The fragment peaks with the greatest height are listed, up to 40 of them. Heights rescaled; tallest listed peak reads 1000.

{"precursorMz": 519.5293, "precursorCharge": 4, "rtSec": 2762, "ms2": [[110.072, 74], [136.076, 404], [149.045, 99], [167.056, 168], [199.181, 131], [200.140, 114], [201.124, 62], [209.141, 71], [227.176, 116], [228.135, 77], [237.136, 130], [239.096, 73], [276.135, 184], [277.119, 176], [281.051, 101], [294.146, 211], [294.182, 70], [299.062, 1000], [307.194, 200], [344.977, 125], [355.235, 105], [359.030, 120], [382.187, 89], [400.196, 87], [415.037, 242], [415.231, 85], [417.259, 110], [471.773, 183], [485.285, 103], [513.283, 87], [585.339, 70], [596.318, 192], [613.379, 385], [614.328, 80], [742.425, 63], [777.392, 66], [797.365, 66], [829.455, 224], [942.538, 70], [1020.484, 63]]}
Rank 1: HVYLTYENLLSEPVGGRK
Assignment confidence: very high, 99%
PTMs: none; Elemental formula: C94H147N25O28; Precursor mass error: +1.6 ppm; Explained intensity: 55%; Taxon: Homo sapiens; Neutral mass: 2074.088 Da; Order not shown by the fragments: H1-V2, P13-V14, G15-K18
Fragment ions: 417.259 is y4, 613.379 is y6, 307.194 is y6^2+, 742.425 is y7, 829.455 is y8, 415.231 is y8^2+, 942.538 is y9, 471.773 is y9^2+, 585.339 is y11^2+, 237.136 is b2, 400.196 is b3, 513.283 is b4, 614.328 is b5, 777.392 is b6, 1020.484 is b8, 382.187 is b3-H2O, 596.318 is b5-H2O, 209.141 is a2, 485.285 is a4, 199.181 is int LL-CO, 200.140 is int NL-CO, 201.124 is int LS, 227.176 is int LL, 228.135 is int NL, 110.072 is immonium H, 136.076 is immonium Y

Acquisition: Species of origin: Homo sapiens. For digestion, trypsin was used. These are HCD spectra.